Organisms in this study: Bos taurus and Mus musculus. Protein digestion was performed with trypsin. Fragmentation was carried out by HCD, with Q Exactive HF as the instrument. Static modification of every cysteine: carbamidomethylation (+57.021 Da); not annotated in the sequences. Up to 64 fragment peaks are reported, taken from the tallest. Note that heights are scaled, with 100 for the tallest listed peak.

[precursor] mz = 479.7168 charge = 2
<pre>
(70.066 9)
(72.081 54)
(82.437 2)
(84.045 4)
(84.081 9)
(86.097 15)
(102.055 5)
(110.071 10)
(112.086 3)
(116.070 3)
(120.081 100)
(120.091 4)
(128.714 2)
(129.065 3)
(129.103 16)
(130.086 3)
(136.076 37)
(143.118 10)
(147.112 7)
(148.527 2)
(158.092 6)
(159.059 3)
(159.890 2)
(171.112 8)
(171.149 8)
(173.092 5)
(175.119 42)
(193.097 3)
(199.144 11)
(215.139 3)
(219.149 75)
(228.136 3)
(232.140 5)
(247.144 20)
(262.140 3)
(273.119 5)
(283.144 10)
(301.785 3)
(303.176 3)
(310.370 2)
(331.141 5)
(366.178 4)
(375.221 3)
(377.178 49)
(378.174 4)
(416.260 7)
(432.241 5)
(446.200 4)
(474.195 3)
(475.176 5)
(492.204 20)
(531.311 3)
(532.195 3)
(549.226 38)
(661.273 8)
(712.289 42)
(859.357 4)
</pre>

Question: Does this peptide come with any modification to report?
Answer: Yes: deamidation on N5.

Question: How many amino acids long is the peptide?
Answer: A total of 8 residues.

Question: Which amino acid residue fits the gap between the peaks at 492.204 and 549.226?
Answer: The spacing comes out at 57.022. That corresponds to glycine (G), residue mass 57.021.

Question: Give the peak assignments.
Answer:
72.08,imm(V)
112.09,imm(R-NH3)
120.08,imm(F)
136.08,imm(Y)
158.09,y(1)-NH3
175.12,y(1)
219.15,a(2)
247.14,b(2)
273.12,y(2)-NH3
377.18,y(3)
474.20,y(4)-H2O
475.18,y(4)-NH3
492.20,y(4)
532.20,y(5)-NH3
549.23,y(5)
712.29,y(6)
859.36,y(7)

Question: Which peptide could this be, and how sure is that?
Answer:
- VFYGN(+0.98)SDR - 0.99